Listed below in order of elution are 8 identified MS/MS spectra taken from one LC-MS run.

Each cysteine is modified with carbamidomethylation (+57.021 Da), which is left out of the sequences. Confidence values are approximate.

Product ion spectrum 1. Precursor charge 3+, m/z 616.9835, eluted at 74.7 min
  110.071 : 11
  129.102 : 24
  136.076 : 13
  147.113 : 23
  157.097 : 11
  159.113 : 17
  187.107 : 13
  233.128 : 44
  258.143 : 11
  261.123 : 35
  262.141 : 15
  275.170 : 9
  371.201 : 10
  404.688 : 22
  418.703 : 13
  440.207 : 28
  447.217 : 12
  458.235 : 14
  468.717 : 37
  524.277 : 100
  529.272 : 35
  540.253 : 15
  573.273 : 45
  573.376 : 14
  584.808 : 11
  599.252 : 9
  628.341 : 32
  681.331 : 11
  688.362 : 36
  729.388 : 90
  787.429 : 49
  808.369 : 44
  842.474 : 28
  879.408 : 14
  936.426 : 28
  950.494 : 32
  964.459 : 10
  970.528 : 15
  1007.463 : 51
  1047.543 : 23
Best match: (carb)-GPARDPGGGAGAITVASHSK
Certainty: very high, 99%
Fragment assignments:
mz,ion
110.071,immonium H
129.102,y(1)-H2O
147.113,y(1)
258.143,int VAS
371.201,y(3)
404.688,b(9)++
440.207,b(10)++
458.235,y(4)
468.717,b(11)++
529.272,y(5)
540.253,b(5)
628.341,y(6)
729.388,y(7)
808.369,b(9)
842.474,y(8)
879.408,b(10)
936.426,b(11)
970.528,y(10)
1007.463,b(12)

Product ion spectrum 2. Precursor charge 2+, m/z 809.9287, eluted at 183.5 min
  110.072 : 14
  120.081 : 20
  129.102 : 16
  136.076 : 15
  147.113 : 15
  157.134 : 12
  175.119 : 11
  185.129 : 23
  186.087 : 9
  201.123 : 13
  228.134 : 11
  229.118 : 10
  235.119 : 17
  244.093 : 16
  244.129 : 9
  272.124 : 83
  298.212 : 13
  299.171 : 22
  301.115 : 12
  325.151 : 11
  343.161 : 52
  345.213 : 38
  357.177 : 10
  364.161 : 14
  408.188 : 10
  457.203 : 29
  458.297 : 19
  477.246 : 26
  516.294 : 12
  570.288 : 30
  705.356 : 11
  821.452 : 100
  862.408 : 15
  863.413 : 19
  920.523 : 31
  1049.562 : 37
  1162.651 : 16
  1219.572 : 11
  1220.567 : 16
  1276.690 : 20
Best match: (carb)-DLANLEVPHELPTK
Certainty: very high, 99%
Fragment assignments:
mz,ion
110.072,immonium H
129.102,y(1)-H2O
147.113,y(1)
157.134,int LA-CO
185.129,int LA
186.087,int AN
201.123,int EV-CO
228.134,int NL
229.118,int EV
235.119,int PH
244.129,a(2)
272.124,b(2)
299.171,int LAN
325.151,b(3)-H2O
343.161,b(3)
345.213,y(3)
357.177,int NLE
364.161,int PHE
457.203,b(4)
458.297,y(4)
477.246,int PHEL
570.288,b(5)
821.452,y(7)
920.523,y(8)
1049.562,y(9)
1162.651,y(10)
1276.690,y(11)

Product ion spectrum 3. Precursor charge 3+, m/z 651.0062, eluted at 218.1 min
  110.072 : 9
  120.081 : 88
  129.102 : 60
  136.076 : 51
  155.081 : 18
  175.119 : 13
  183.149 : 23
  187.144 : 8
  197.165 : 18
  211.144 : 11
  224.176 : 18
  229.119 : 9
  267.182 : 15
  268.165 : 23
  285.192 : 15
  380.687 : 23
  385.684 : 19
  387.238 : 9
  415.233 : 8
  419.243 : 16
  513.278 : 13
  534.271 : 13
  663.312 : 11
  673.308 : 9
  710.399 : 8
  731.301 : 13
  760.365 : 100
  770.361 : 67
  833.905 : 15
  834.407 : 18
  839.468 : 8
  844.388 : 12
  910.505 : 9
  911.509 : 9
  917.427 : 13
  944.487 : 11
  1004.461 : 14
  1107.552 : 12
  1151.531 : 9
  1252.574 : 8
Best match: (carb)-KLPLGFTFSFPCHQTK
Certainty: very high, 99%
Fragment assignments:
mz,ion
110.072,immonium H
120.081,immonium F
129.102,y(1)-H2O
267.182,b(2)-H2O
268.165,b(2)-NH3
285.192,b(2)
385.684,y(6)++
415.233,int PLGF
513.278,y(4)
673.308,y(5)
770.361,y(6)
833.905,y(14)++
834.407,y(14)++ iso1
917.427,y(7)
1004.461,y(8)
1151.531,y(9)
1252.574,y(10)
Looks chimeric with: VEMENQIYAIPEDIMR, 3+, precursor 650.98. Ions: y(1) 175.119, b(2) 229.119, y(3) 419.243, y(4) 534.271, y(5) 663.312, b(6) 731.301, y(6) 760.365, b(7) 844.388, y(8) 944.487, y(9) 1107.552

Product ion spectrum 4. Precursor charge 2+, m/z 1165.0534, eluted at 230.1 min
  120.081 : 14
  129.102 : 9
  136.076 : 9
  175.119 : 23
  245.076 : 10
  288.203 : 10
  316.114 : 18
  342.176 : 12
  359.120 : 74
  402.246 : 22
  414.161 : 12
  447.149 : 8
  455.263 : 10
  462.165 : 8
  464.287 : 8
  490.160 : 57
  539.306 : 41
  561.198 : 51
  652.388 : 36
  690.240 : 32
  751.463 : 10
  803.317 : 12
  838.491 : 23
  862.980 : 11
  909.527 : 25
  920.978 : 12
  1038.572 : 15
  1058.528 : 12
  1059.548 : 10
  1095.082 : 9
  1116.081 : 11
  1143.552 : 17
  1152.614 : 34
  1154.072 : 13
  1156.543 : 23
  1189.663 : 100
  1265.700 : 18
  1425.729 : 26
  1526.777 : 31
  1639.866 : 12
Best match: (carb)-AEDMAELTCLNEASVLHNLR
Certainty: very high, 99%
Fragment assignments:
mz,ion
175.119,y(1)
245.076,int ED
288.203,y(2)
359.120,b(3)
402.246,y(3)
462.165,a(4)
490.160,b(4)
539.306,y(4)
561.198,b(5)
652.388,y(5)
690.240,b(6)
751.463,y(6)
803.317,b(7)
838.491,y(7)
909.527,y(8)
1038.572,y(9)
1152.614,y(10)
1156.543,p-NH3++
1265.700,y(11)
1425.729,y(12)
1526.777,y(13)
1639.866,y(14)

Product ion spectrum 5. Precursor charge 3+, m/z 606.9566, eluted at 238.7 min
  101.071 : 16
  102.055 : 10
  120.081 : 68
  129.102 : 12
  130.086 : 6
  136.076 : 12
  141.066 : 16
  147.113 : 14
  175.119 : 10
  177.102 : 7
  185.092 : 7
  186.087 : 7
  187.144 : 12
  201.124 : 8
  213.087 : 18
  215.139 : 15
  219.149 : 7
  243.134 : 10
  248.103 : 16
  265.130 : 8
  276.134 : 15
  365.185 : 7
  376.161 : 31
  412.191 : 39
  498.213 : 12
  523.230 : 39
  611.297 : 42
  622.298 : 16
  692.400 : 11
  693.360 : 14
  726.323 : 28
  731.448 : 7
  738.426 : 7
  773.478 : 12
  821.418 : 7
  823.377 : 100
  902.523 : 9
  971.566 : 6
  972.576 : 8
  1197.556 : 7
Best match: (carb)-GFQFVSSSLPDICYR
Certainty: very high, 99%
Fragment assignments:
mz,ion
101.071,immonium Q
120.081,immonium F
136.076,immonium Y
175.119,y(1)
185.092,int PD-CO
201.124,int SL
213.087,int PD
248.103,b(2)
276.134,int FQ
376.161,b(3)
412.191,y(6)++
498.213,y(3)
523.230,b(4)
611.297,y(4)
622.298,b(5)
726.323,y(5)
823.377,y(6)
1197.556,y(10)

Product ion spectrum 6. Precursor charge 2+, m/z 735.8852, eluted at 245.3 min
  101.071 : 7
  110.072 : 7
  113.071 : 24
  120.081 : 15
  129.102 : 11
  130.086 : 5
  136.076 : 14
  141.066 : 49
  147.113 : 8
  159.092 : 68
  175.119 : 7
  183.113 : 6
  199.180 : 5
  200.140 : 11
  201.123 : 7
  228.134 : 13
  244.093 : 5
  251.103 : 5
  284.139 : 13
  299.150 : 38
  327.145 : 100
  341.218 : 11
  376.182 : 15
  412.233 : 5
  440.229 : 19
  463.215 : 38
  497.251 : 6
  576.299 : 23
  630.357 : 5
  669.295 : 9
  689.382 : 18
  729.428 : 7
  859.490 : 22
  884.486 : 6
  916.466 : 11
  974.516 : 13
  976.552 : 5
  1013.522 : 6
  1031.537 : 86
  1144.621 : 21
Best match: (carb)-PWLGDGLLLSGGDK
Certainty: very high, 99%
Fragment assignments:
mz,ion
113.071,a(1)
129.102,y(1)-H2O
130.086,y(1)-NH3
141.066,b(1)
147.113,y(1)
159.092,immonium W
183.113,int LS-H2O
201.123,int LS
299.150,a(2)
327.145,b(2)
376.182,y(4)
412.233,a(3)
440.229,b(3)
463.215,y(5)
497.251,b(4)
576.299,y(6)
669.295,b(6)
689.382,y(7)
859.490,y(9)
974.516,y(10)
1013.522,y(11)-H2O
1031.537,y(11)
1144.621,y(12)

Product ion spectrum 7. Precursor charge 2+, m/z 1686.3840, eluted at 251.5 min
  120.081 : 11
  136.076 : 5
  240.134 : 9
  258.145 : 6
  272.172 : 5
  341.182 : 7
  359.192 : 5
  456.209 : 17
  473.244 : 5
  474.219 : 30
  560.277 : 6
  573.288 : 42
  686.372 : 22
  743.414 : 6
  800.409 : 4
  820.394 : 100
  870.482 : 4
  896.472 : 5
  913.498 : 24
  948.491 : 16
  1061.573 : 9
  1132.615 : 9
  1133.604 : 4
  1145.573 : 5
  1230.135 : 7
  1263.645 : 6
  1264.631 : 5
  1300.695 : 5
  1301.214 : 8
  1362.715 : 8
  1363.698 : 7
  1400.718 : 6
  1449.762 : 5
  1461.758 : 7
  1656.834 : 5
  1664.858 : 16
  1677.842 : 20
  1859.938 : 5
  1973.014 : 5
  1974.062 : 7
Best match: (carb)-TITDVINIGIGGSDLGPLMVTEALKPYSSGGPR
Certainty: very high, 99%
Fragment assignments:
mz,ion
136.076,immonium Y
240.134,b(2)-H2O
258.145,b(2)
272.172,y(2)
341.182,b(3)-H2O
359.192,b(3)
456.209,b(4)-H2O
473.244,y(5)
474.219,b(4)
560.277,y(6)
573.288,b(5)
686.372,b(6)
800.409,b(7)
820.394,y(8)
896.472,b(8)-NH3
913.498,b(8)
948.491,y(9)
1061.573,y(10)
1132.615,y(11)
1230.135,y(25)++
1362.715,y(13)
1449.762,y(29)++
1461.758,y(14)
1677.842,p-NH3++

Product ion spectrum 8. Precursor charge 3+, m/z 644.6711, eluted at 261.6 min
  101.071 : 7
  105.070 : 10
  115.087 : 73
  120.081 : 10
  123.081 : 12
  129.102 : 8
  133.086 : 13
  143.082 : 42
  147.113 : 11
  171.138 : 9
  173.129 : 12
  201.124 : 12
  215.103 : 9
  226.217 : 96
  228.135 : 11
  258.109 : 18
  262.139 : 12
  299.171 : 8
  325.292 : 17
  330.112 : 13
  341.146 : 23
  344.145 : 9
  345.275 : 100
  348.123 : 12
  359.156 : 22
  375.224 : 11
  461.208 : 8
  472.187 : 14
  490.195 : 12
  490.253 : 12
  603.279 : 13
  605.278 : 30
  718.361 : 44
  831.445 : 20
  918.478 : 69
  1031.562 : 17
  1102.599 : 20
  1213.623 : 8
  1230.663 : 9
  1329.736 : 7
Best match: (carb)-VDTMIVQAISLLDDLDK
Certainty: very high, 99%
Fragment assignments:
mz,ion
101.071,immonium Q
115.087,a(1)
129.102,y(1)-H2O
143.082,b(1)
147.113,y(1)
173.129,int IS-CO
201.124,int IS
228.135,int VQ
258.109,b(2)
262.139,y(2)
299.171,int VQA
330.112,int DTM-H2O
341.146,b(3)-H2O
344.145,int LDD
348.123,int DTM
359.156,b(3)
375.224,y(3)
461.208,int DTMI
472.187,b(4)-H2O
490.195,b(4)
490.253,y(4)
603.279,b(5)
605.278,y(5)
718.361,y(6)
831.445,y(7)
918.478,y(8)
1031.562,y(9)
1102.599,y(10)
1213.623,y(11)-NH3
1230.663,y(11)
1329.736,y(12)

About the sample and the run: Organism: Homo sapiens. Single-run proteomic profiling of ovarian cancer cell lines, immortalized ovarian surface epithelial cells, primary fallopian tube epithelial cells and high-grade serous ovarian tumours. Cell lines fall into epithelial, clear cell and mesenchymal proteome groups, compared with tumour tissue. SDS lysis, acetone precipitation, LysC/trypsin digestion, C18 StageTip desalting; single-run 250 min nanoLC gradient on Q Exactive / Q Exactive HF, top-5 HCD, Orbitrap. Sample conditions: material: cell line; strain: SNU119. Digestion enzyme: trypsin. Fragmentation = HCD.